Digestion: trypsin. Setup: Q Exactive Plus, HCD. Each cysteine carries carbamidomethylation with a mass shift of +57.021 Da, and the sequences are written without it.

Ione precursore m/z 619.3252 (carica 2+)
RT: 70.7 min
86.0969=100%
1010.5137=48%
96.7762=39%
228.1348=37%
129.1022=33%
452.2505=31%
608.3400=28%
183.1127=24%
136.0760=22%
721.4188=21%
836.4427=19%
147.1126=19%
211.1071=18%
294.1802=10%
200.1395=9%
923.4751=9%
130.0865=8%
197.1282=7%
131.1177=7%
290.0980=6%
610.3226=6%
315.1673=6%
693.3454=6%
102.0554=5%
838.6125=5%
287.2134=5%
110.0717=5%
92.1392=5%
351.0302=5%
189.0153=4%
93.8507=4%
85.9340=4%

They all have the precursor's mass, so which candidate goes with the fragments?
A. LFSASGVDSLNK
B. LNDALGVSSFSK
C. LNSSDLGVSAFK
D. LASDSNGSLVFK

Answer: C, LNSSDLGVSAFK. Count the b and y ions that match: 1 for A, 3 for B, 10 for C and 2 for D.

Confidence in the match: 0.99
Ion assignments:
147.1126: y1
294.1802: y2
452.2505: y4
608.3400: y6
721.4188: y7
836.4427: y8
923.4751: y9
1010.5137: y10
228.1348: b2
315.1673: b3
129.1022: y1-H2O
130.0865: y1-NH3
211.1071: b2-NH3
200.1395: a2
610.3226: precursor-H2O++
290.0980: int. SSD
86.0969: L/I immonium